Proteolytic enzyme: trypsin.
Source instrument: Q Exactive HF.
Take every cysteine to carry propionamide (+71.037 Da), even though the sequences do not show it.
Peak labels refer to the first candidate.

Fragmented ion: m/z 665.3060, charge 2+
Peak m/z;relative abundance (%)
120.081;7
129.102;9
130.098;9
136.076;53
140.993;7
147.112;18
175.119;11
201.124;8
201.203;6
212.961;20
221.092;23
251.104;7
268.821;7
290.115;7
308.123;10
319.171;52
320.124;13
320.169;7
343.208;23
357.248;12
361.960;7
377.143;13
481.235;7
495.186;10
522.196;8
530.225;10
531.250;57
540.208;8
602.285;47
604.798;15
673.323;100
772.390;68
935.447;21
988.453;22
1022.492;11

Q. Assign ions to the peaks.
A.
175.12,y1
319.17,y3
531.25,y5
602.29,y6
673.32,y7
772.39,y8
935.45,y9
1022.49,y10
221.09,b2
308.12,b3
290.12,b3-H2O
377.14,b4-H2O
540.21,b5-H2O
251.10,SY internal
136.08,imm. Y

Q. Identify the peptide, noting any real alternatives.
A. YGSSYVAAPDGSR
P(correct): 99%